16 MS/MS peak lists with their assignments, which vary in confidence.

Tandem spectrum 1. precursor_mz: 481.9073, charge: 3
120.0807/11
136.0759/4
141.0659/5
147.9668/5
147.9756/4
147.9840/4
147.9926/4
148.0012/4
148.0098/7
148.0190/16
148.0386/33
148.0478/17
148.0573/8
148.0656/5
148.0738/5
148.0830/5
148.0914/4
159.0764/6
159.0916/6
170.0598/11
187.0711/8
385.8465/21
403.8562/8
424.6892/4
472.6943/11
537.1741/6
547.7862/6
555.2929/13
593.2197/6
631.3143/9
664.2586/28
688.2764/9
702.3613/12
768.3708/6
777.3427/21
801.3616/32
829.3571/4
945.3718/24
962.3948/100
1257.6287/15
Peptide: WYVNLHSLMDR(+10) [75%]; alternatively another sequence or form [25%]
Fragment annotation:
120.0807/11 ?
136.0759/4 imm(Y)
141.0659/5 ?
147.9668/5 ?
147.9756/4 ?
147.9840/4 ?
147.9926/4 ?
148.0012/4 ?
148.0098/7 ?
148.0190/16 ?
148.0386/33 ?
148.0478/17 ?
148.0573/8 ?
148.0656/5 ?
148.0738/5 ?
148.0830/5 ?
148.0914/4 ?
159.0764/6 ?
159.0916/6 imm(W)
170.0598/11 ?
187.0711/8 ?
385.8465/21 ?
403.8562/8 ?
424.6892/4 ?
472.6943/11 ?
537.1741/6 ?
547.7862/6 y9++
555.2929/13 ?
593.2197/6 ?
631.3143/9 y5
664.2586/28 ?
688.2764/9 ?
702.3613/12 ?
768.3708/6 y6
777.3427/21 ?
801.3616/32 ?
829.3571/4 ?
945.3718/24 ?
962.3948/100 ?
1257.6287/15 y10

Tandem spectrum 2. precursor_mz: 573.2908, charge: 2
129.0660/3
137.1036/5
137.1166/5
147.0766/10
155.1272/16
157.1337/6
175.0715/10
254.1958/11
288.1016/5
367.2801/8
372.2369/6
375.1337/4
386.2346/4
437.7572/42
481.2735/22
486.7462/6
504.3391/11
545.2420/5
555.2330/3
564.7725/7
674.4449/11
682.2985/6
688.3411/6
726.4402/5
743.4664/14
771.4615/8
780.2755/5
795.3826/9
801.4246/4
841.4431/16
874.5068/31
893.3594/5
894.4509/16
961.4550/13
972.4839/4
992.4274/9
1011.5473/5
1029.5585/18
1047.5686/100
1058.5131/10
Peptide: AIC(cam)IDPAYSK(+8) [85%]; alternatively another sequence or form [15%]
Protein: Small glutamine-rich tetratricopeptide repeat-containing protein alpha (SGTA, O43765)
Location: 151-160
Order not shown by the fragments: A1-I2, D5-S9
Fragment annotation:
129.0660/3 ?
137.1036/5 ?
137.1166/5 y1-H2O
147.0766/10 ?
155.1272/16 y1
157.1337/6 a2
175.0715/10 ?
254.1958/11 ?
288.1016/5 ?
367.2801/8 ?
372.2369/6 ?
375.1337/4 ?
386.2346/4 ?
437.7572/42 ?
481.2735/22 ?
486.7462/6 ?
504.3391/11 ?
545.2420/5 ?
555.2330/3 ?
564.7725/7 prec-NH3++
674.4449/11 ?
682.2985/6 ?
688.3411/6 y6
726.4402/5 ?
743.4664/14 ?
771.4615/8 ?
780.2755/5 ?
795.3826/9 ?
801.4246/4 y7
841.4431/16 ?
874.5068/31 ?
893.3594/5 ?
894.4509/16 ?
961.4550/13 y8
972.4839/4 ?
992.4274/9 ?
1011.5473/5 ?
1029.5585/18 ?
1047.5686/100 ?
1058.5131/10 ?

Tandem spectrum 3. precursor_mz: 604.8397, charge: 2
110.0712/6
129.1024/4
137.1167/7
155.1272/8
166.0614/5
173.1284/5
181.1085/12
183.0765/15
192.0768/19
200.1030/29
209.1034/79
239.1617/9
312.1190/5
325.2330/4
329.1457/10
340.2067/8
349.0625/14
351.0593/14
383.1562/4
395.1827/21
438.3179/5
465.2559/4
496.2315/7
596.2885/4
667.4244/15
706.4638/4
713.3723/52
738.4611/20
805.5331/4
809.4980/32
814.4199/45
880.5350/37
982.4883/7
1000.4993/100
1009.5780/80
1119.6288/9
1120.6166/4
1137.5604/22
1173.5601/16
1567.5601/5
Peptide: AQEAAATQLGLK(+8) [99%]
Protein: Protoporphyrinogen oxidase (PPOX, P50336)
Location: 393-404
Order not shown by the fragments: A1-Q2, T7-Q8, G10-L11
Fragment annotation:
110.0712/6 ?
129.1024/4 ?
137.1167/7 y1-H2O
155.1272/8 y1
166.0614/5 ?
173.1284/5 ?
181.1085/12 ?
183.0765/15 b2-NH3
192.0768/19 ?
200.1030/29 b2
209.1034/79 ?
239.1617/9 ?
312.1190/5 b3-NH3
325.2330/4 y3
329.1457/10 b3
340.2067/8 ?
349.0625/14 ?
351.0593/14 ?
383.1562/4 b4-NH3
395.1827/21 ?
438.3179/5 y4
465.2559/4 ?
496.2315/7 ?
596.2885/4 ?
667.4244/15 y6
706.4638/4 ?
713.3723/52 ?
738.4611/20 y7
805.5331/4 ?
809.4980/32 y8
814.4199/45 ?
880.5350/37 y9
982.4883/7 ?
1000.4993/100 ?
1009.5780/80 y10
1119.6288/9 y11-H2O
1120.6166/4 y11-NH3
1137.5604/22 ?
1173.5601/16 ?
1567.5601/5 ?

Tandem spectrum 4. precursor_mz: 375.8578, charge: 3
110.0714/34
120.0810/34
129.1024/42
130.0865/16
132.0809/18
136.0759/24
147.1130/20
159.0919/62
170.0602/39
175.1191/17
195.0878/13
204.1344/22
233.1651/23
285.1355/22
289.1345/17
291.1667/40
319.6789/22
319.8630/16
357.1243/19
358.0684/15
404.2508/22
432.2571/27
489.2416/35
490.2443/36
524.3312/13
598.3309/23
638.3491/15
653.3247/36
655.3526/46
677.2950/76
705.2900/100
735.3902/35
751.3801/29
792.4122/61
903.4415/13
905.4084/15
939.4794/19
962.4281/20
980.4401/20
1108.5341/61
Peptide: WFHGH(cam)LSGK [70%]; alternatively another sequence or form [30%]
Fragment annotation:
110.0714/34 imm(H)
120.0810/34 imm(F)
129.1024/42 y1-H2O
130.0865/16 y1-NH3
132.0809/18 ?
136.0759/24 ?
147.1130/20 y1
159.0919/62 imm(W)
170.0602/39 ?
175.1191/17 ?
195.0878/13 ?
204.1344/22 y2
233.1651/23 ?
285.1355/22 ?
289.1345/17 ?
291.1667/40 y3
319.6789/22 ?
319.8630/16 ?
357.1243/19 ?
358.0684/15 ?
404.2508/22 y4
432.2571/27 ?
489.2416/35 ?
490.2443/36 ?
524.3312/13 ?
598.3309/23 y5
638.3491/15 ?
653.3247/36 ?
655.3526/46 y6
677.2950/76 ?
705.2900/100 ?
735.3902/35 ?
751.3801/29 ?
792.4122/61 y7
903.4415/13 ?
905.4084/15 ?
939.4794/19 y8
962.4281/20 ?
980.4401/20 ?
1108.5341/61 ?

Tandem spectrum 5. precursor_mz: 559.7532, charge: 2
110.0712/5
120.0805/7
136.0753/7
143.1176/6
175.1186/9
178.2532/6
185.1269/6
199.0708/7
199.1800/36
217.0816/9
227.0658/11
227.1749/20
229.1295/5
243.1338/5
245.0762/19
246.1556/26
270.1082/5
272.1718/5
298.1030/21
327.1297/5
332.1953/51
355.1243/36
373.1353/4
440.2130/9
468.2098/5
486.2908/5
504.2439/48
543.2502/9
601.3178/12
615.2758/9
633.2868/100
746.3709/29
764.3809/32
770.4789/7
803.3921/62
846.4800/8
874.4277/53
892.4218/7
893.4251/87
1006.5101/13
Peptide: EDAGLEGDFR(+10) [99%]
Protein: Tyrosine-protein kinase Fgr (FGR, P09769)
Location: 17-26
Order not shown by the fragments: E1-D2, G7-D8
Fragment annotation:
110.0712/5 ?
120.0805/7 imm(F)
136.0753/7 ?
143.1176/6 ?
175.1186/9 ?
178.2532/6 ?
185.1269/6 y1
199.0708/7 ?
199.1800/36 ?
217.0816/9 a2
227.0658/11 b2-H2O
227.1749/20 ?
229.1295/5 ?
243.1338/5 int(LE)
245.0762/19 b2
246.1556/26 ?
270.1082/5 ?
272.1718/5 ?
298.1030/21 b3-H2O
327.1297/5 ?
332.1953/51 y2
355.1243/36 b4-H2O
373.1353/4 b4
440.2130/9 ?
468.2098/5 b5-H2O
486.2908/5 ?
504.2439/48 y4
543.2502/9 ?
601.3178/12 ?
615.2758/9 y5-H2O
633.2868/100 y5
746.3709/29 y6
764.3809/32 ?
770.4789/7 ?
803.3921/62 y7
846.4800/8 ?
874.4277/53 y8
892.4218/7 ?
893.4251/87 ?
1006.5101/13 ?

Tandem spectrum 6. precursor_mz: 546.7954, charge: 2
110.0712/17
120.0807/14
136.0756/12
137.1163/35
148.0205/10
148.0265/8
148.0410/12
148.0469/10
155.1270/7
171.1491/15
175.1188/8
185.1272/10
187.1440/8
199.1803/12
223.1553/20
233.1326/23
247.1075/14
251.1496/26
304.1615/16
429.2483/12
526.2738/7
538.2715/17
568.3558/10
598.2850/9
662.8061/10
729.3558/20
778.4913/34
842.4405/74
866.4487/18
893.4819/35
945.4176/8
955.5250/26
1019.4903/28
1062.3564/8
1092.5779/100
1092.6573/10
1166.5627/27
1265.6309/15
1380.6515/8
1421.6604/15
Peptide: HLLQGDFPR(+10) [99%]
Protein: Lysocardiolipin acyltransferase 1 (LCLAT1, Q6UWP7)
Location: 271-279
Order not shown by the fragments: Q4-D6, F7-P8
Fragment annotation:
110.0712/17 imm(H)
120.0807/14 imm(F)
136.0756/12 ?
137.1163/35 ?
148.0205/10 ?
148.0265/8 ?
148.0410/12 ?
148.0469/10 ?
155.1270/7 ?
171.1491/15 ?
175.1188/8 ?
185.1272/10 y1
187.1440/8 ?
199.1803/12 ?
223.1553/20 a2
233.1326/23 ?
247.1075/14 ?
251.1496/26 b2
304.1615/16 ?
429.2483/12 y3
526.2738/7 ?
538.2715/17 ?
568.3558/10 ?
598.2850/9 ?
662.8061/10 ?
729.3558/20 y6
778.4913/34 ?
842.4405/74 y7
866.4487/18 ?
893.4819/35 ?
945.4176/8 ?
955.5250/26 y8
1019.4903/28 ?
1062.3564/8 ?
1092.5779/100 prec
1092.6573/10 ?
1166.5627/27 ?
1265.6309/15 ?
1380.6515/8 ?
1421.6604/15 ?

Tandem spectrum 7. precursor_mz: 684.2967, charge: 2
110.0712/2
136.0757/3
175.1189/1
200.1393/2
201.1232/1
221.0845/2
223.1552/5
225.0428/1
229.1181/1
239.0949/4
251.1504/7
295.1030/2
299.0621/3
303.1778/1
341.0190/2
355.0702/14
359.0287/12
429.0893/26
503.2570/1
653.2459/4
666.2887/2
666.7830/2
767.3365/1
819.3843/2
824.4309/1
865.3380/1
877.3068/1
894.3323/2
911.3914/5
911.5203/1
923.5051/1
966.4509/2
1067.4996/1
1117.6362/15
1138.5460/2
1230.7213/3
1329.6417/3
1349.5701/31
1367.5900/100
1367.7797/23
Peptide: NVQDAIADAEQR with a calcium ion in place of two protons (+37.947 Da) (unlocalised) [40%]; alternatively another sequence or form [60%]
Fragment annotation:
110.0712/2 ?
136.0757/3 ?
175.1189/1 y1
200.1393/2 ?
201.1232/1 ?
221.0845/2 ?
223.1552/5 ?
225.0428/1 ?
229.1181/1 ?
239.0949/4 ?
251.1504/7 ?
295.1030/2 ?
299.0621/3 ?
303.1778/1 y2
341.0190/2 ?
355.0702/14 ?
359.0287/12 ?
429.0893/26 ?
503.2570/1 y4
653.2459/4 ?
666.2887/2 ?
666.7830/2 ?
767.3365/1 ?
819.3843/2 ?
824.4309/1 ?
865.3380/1 b8
877.3068/1 ?
894.3323/2 ?
911.3914/5 y8
911.5203/1 ?
923.5051/1 ?
966.4509/2 ?
1067.4996/1 ?
1117.6362/15 ?
1138.5460/2 ?
1230.7213/3 ?
1329.6417/3 ?
1349.5701/31 ?
1367.5900/100 prec
1367.7797/23 ?

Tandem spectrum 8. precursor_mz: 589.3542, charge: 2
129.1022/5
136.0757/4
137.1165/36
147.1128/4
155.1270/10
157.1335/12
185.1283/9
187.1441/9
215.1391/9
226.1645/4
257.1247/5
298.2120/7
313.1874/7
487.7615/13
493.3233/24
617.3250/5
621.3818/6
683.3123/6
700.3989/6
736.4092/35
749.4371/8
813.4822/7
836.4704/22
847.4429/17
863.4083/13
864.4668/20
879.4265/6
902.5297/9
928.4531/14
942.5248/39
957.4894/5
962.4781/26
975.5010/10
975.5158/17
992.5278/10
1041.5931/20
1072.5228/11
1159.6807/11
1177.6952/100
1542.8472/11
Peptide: K(+8)VEITTETIK(+8) [90%]
Protein: GPI-anchor transamidase (PIGK, Q92643)
Location: 309-318
Order not shown by the fragments: T5-I9
Fragment annotation:
129.1022/5 ?
136.0757/4 ?
137.1165/36 y1-H2O
147.1128/4 ?
155.1270/10 y1
157.1335/12 ?
185.1283/9 ?
187.1441/9 ?
215.1391/9 ?
226.1645/4 ?
257.1247/5 ?
298.2120/7 ?
313.1874/7 ?
487.7615/13 ?
493.3233/24 ?
617.3250/5 ?
621.3818/6 ?
683.3123/6 ?
700.3989/6 y6
736.4092/35 ?
749.4371/8 ?
813.4822/7 y7
836.4704/22 ?
847.4429/17 ?
863.4083/13 ?
864.4668/20 ?
879.4265/6 ?
902.5297/9 ?
928.4531/14 ?
942.5248/39 y8
957.4894/5 ?
962.4781/26 ?
975.5010/10 ?
975.5158/17 ?
992.5278/10 ?
1041.5931/20 y9
1072.5228/11 ?
1159.6807/11 ?
1177.6952/100 prec
1542.8472/11 ?

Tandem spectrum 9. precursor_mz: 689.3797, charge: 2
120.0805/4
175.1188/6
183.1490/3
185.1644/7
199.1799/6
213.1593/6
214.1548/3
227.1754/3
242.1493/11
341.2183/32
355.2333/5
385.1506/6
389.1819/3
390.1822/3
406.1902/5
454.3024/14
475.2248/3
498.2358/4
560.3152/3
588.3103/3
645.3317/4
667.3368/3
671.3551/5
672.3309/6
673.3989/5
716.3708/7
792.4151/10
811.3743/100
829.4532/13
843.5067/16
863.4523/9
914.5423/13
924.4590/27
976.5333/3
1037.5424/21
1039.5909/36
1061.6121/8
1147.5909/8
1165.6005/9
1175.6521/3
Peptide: VIQIIPYDFNR [90%]
Order not shown by the fragments: V1-I2, P6-N10
Fragment annotation:
120.0805/4 imm(F)
175.1188/6 y1
183.1490/3 ?
185.1644/7 a2
199.1799/6 int(II-CO)
213.1593/6 b2
214.1548/3 int(IQ-CO)
227.1754/3 int(II)
242.1493/11 int(IQ)
341.2183/32 b3
355.2333/5 int(IQI)
385.1506/6 ?
389.1819/3 ?
390.1822/3 ?
406.1902/5 y6++
454.3024/14 b4
475.2248/3 ?
498.2358/4 ?
560.3152/3 ?
588.3103/3 ?
645.3317/4 ?
667.3368/3 ?
671.3551/5 ?
672.3309/6 ?
673.3989/5 ?
716.3708/7 ?
792.4151/10 ?
811.3743/100 y6
829.4532/13 ?
843.5067/16 ?
863.4523/9 ?
914.5423/13 ?
924.4590/27 y7
976.5333/3 ?
1037.5424/21 y8
1039.5909/36 ?
1061.6121/8 ?
1147.5909/8 y9-H2O
1165.6005/9 y9
1175.6521/3 ?

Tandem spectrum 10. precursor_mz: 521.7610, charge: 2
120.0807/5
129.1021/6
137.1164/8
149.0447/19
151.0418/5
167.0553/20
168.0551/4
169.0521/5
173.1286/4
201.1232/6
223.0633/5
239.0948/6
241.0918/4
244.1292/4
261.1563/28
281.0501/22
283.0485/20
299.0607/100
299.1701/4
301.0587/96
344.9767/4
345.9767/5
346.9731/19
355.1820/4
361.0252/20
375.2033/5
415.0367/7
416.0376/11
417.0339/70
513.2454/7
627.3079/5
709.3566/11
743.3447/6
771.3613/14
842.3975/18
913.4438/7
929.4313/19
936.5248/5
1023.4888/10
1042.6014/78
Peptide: ISAGSGGQAER(+10) [85%]; alternatively another sequence or form [15%]
Protein: Apolipoprotein L3 (APOL3, O95236)
Location: 314-324
Order not shown by the fragments: G4-S5, G6-R11
Fragment annotation:
120.0807/5 ?
129.1021/6 ?
137.1164/8 ?
149.0447/19 ?
151.0418/5 ?
167.0553/20 ?
168.0551/4 ?
169.0521/5 ?
173.1286/4 a2
201.1232/6 b2
223.0633/5 ?
239.0948/6 ?
241.0918/4 ?
244.1292/4 ?
261.1563/28 ?
281.0501/22 ?
283.0485/20 ?
299.0607/100 ?
299.1701/4 ?
301.0587/96 ?
344.9767/4 ?
345.9767/5 ?
346.9731/19 ?
355.1820/4 ?
361.0252/20 ?
375.2033/5 ?
415.0367/7 ?
416.0376/11 ?
417.0339/70 ?
513.2454/7 prec-NH3++
627.3079/5 y6
709.3566/11 ?
743.3447/6 ?
771.3613/14 y8
842.3975/18 y9
913.4438/7 ?
929.4313/19 y10
936.5248/5 ?
1023.4888/10 ?
1042.6014/78 ?

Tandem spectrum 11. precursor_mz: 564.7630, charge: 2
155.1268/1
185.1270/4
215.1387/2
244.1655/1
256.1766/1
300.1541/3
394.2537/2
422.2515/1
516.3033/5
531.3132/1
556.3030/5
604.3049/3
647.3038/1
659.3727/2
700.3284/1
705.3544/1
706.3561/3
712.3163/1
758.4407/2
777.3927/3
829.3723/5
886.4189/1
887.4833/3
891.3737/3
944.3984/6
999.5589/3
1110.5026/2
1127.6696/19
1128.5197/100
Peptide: AR(+10)DEFAEDR(+10) [85%]; alternatively another sequence or form [15%]
Protein: Acetyl-CoA carboxylase 2 (ACACB, O00763)
Location: 1479-1487
Order not shown by the fragments: A1-R2, D3-E4, F5-A6
Fragment annotation:
155.1268/1 ?
185.1270/4 y1
215.1387/2 ?
244.1655/1 ?
256.1766/1 ?
300.1541/3 y2
394.2537/2 ?
422.2515/1 ?
516.3033/5 ?
531.3132/1 ?
556.3030/5 ?
604.3049/3 ?
647.3038/1 y5
659.3727/2 ?
700.3284/1 b6
705.3544/1 ?
706.3561/3 ?
712.3163/1 ?
758.4407/2 ?
777.3927/3 ?
829.3723/5 b7
886.4189/1 ?
887.4833/3 ?
891.3737/3 y7
944.3984/6 b8
999.5589/3 ?
1110.5026/2 ?
1127.6696/19 ?
1128.5197/100 prec

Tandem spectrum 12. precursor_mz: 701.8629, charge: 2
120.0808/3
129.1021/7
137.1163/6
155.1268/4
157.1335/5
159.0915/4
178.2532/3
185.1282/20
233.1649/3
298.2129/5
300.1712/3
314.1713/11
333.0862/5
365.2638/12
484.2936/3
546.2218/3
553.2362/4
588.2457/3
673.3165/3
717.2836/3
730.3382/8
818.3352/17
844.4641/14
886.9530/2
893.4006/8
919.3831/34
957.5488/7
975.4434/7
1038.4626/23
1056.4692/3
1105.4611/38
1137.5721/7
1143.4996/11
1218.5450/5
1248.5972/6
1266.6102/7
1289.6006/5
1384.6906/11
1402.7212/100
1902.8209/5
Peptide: K(+8)EDWNEIDPIK(+8) [65%]; alternatively another sequence or form [35%]
Fragment annotation:
120.0808/3 ?
129.1021/7 ?
137.1163/6 y1-H2O
155.1268/4 y1
157.1335/5 ?
159.0915/4 imm(W)
178.2532/3 ?
185.1282/20 ?
233.1649/3 ?
298.2129/5 ?
300.1712/3 ?
314.1713/11 ?
333.0862/5 ?
365.2638/12 y3
484.2936/3 ?
546.2218/3 ?
553.2362/4 ?
588.2457/3 ?
673.3165/3 ?
717.2836/3 ?
730.3382/8 ?
818.3352/17 ?
844.4641/14 ?
886.9530/2 ?
893.4006/8 ?
919.3831/34 ?
957.5488/7 ?
975.4434/7 ?
1038.4626/23 b8
1056.4692/3 ?
1105.4611/38 ?
1137.5721/7 y9
1143.4996/11 ?
1218.5450/5 ?
1248.5972/6 b10
1266.6102/7 y10
1289.6006/5 ?
1384.6906/11 ?
1402.7212/100 prec
1902.8209/5 ?

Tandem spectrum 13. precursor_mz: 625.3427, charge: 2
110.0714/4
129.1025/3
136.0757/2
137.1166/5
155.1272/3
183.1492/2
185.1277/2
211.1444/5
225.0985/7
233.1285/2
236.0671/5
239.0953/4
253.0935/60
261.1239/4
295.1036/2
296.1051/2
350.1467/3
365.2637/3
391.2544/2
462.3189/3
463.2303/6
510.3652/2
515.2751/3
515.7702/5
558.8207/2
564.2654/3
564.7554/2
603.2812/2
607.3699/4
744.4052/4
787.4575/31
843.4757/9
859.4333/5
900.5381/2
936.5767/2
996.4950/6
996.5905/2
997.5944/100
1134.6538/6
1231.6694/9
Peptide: DHPLPEVAHVK(+8) [99%]
Protein: Cytochrome c oxidase subunit 4 isoform 1, mitochondrial (COX4I1, P13073)
Location: 43-53
Order not shown by the fragments: P5-A8
Fragment annotation:
110.0714/4 imm(H)
129.1025/3 ?
136.0757/2 ?
137.1166/5 y1-H2O
155.1272/3 y1
183.1492/2 int(PL-CO)
185.1277/2 ?
211.1444/5 int(PL)
225.0985/7 a2
233.1285/2 ?
236.0671/5 ?
239.0953/4 ?
253.0935/60 b2
261.1239/4 ?
295.1036/2 ?
296.1051/2 ?
350.1467/3 b3
365.2637/3 ?
391.2544/2 y3
462.3189/3 ?
463.2303/6 b4
510.3652/2 ?
515.2751/3 ?
515.7702/5 ?
558.8207/2 y10-H2O++
564.2654/3 ?
564.7554/2 ?
603.2812/2 ?
607.3699/4 ?
744.4052/4 ?
787.4575/31 y7
843.4757/9 ?
859.4333/5 b8
900.5381/2 y8
936.5767/2 ?
996.4950/6 b9
996.5905/2 ?
997.5944/100 y9
1134.6538/6 y10
1231.6694/9 ?

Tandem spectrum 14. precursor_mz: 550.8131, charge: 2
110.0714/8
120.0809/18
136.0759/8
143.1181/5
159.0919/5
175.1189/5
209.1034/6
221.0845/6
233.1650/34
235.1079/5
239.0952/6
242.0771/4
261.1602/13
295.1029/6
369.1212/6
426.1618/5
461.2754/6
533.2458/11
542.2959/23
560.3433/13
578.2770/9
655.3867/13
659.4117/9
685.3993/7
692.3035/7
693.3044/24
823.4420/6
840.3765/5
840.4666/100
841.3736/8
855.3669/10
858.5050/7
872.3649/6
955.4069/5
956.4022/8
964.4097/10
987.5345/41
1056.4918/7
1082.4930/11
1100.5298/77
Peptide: IFGQANTTLK(+8) [60%]; alternatively another sequence or form [40%]
Fragment annotation:
110.0714/8 ?
120.0809/18 imm(F)
136.0759/8 ?
143.1181/5 ?
159.0919/5 ?
175.1189/5 ?
209.1034/6 ?
221.0845/6 ?
233.1650/34 a2
235.1079/5 ?
239.0952/6 ?
242.0771/4 ?
261.1602/13 b2
295.1029/6 ?
369.1212/6 ?
426.1618/5 ?
461.2754/6 ?
533.2458/11 ?
542.2959/23 prec-NH3++
560.3433/13 ?
578.2770/9 ?
655.3867/13 y6
659.4117/9 ?
685.3993/7 ?
692.3035/7 ?
693.3044/24 ?
823.4420/6 y8-NH3
840.3765/5 ?
840.4666/100 y8
841.3736/8 ?
855.3669/10 ?
858.5050/7 ?
872.3649/6 ?
955.4069/5 ?
956.4022/8 ?
964.4097/10 ?
987.5345/41 y9
1056.4918/7 ?
1082.4930/11 ?
1100.5298/77 ?

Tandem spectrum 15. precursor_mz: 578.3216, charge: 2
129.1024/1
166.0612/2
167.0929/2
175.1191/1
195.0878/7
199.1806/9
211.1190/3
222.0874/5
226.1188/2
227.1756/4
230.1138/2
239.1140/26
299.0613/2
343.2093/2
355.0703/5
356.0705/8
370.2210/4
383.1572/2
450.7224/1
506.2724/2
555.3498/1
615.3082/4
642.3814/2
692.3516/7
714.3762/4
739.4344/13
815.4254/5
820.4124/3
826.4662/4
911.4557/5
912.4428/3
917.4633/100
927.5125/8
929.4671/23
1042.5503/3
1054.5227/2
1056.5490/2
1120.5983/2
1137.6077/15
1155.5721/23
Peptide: LLNTVEETTK(+8) [99%]
Protein: Kinesin-like protein KIF11 (KIF11, P52732)
Location: 499-508
Order not shown by the fragments: E6-K10
Fragment annotation:
129.1024/1 ?
166.0612/2 ?
167.0929/2 ?
175.1191/1 ?
195.0878/7 ?
199.1806/9 a2
211.1190/3 ?
222.0874/5 ?
226.1188/2 ?
227.1756/4 b2
230.1138/2 ?
239.1140/26 ?
299.0613/2 ?
343.2093/2 ?
355.0703/5 ?
356.0705/8 ?
370.2210/4 ?
383.1572/2 ?
450.7224/1 ?
506.2724/2 ?
555.3498/1 ?
615.3082/4 y5
642.3814/2 ?
692.3516/7 ?
714.3762/4 y6
739.4344/13 ?
815.4254/5 y7
820.4124/3 ?
826.4662/4 ?
911.4557/5 y8-H2O
912.4428/3 y8-NH3
917.4633/100 ?
927.5125/8 ?
929.4671/23 y8
1042.5503/3 y9
1054.5227/2 ?
1056.5490/2 ?
1120.5983/2 ?
1137.6077/15 ?
1155.5721/23 ?

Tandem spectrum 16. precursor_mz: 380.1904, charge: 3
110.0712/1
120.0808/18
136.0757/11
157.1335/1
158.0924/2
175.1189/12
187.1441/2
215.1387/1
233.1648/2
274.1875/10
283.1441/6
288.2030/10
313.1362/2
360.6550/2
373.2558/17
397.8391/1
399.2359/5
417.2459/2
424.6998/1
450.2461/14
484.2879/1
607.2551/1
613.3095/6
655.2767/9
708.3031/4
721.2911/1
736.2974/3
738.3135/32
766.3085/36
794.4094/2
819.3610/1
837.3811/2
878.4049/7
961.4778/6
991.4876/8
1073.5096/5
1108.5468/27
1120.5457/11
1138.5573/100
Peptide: FIGPSPEVVR and a calcium ion in place of two protons (+37.947 Da), position not fixed by the fragments [90%]
Protein: Pyruvate carboxylase, mitochondrial (PC, P11498)
Location: 138-147
Fragment annotation:
110.0712/1 ?
120.0808/18 imm(F)
136.0757/11 ?
157.1335/1 ?
158.0924/2 y1-NH3
175.1189/12 y1
187.1441/2 ?
215.1387/1 ?
233.1648/2 a2
274.1875/10 y2
283.1441/6 ?
288.2030/10 ?
313.1362/2 ?
360.6550/2 ?
373.2558/17 y3
397.8391/1 ?
399.2359/5 ?
417.2459/2 ?
424.6998/1 ?
450.2461/14 ?
484.2879/1 ?
607.2551/1 ?
613.3095/6 ?
655.2767/9 ?
708.3031/4 ?
721.2911/1 ?
736.2974/3 ?
738.3135/32 a7
766.3085/36 b7
794.4094/2 ?
819.3610/1 ?
837.3811/2 ?
878.4049/7 y8
961.4778/6 ?
991.4876/8 y9
1073.5096/5 ?
1108.5468/27 ?
1120.5457/11 ?
1138.5573/100 prec

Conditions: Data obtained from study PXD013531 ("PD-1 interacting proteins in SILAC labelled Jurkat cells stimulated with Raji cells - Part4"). Taxonomy: Homo sapiens. The study identifies proteins that interact with PD-1 in Jurkat T cells expressing Twin-Strep-tagged PD-1 after contact with SILAC heavy-labelled Raji B cells, expressing or lacking PD-L1, that present the superantigen SEE. Cells were analysed before stimulation and after 2 min of stimulation, in three independent replicates. Proteins were subjected to digestion with trypsin. Tandem mass spectra were obtained on Orbitrap Fusion Lumos. Fragment m/z values are singly charged equivalents where a charge could be assigned, and as recorded otherwise.